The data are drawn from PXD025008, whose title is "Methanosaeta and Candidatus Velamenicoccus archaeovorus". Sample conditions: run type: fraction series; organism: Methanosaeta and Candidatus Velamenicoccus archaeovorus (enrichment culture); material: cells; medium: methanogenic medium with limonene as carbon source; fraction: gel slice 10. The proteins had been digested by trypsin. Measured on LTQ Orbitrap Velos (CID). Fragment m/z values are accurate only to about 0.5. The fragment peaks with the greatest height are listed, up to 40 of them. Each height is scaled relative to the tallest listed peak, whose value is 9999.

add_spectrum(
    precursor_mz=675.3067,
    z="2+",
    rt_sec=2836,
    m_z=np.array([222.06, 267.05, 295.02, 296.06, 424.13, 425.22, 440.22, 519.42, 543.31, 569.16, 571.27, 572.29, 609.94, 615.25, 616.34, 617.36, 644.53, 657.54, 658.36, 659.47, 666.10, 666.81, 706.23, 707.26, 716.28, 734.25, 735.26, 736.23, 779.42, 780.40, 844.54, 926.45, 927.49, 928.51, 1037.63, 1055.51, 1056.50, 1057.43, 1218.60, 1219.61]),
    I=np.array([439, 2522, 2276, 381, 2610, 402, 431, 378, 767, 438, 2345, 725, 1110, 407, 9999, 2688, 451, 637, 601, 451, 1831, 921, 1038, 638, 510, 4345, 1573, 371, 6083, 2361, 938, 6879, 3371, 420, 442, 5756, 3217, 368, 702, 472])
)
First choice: MYEFYPDGTVK (near certain, 99%)
Formula: C63H88N12O19S
Share of listed intensity explained: 89%
Precursor neutral mass: 1348.599 Da
Marked peaks:
ion	m/z
y6	616.34
y8	926.45
y7	779.42
y9	1055.51
b5	734.25
y8 isotope	927.49
y9 isotope	1056.50
y6 isotope	617.36
b3	424.13
a2	267.05
y7 isotope	780.40
b4	571.27
b2	295.02
p-H2O++	666.10
b5 isotope	735.26
y10++	609.94
a5	706.23
a4	543.31
b4 isotope	572.29
y10	1218.60
b5-H2O	716.28
y10 isotope	1219.61
y9-H2O	1037.63
b3 isotope	425.22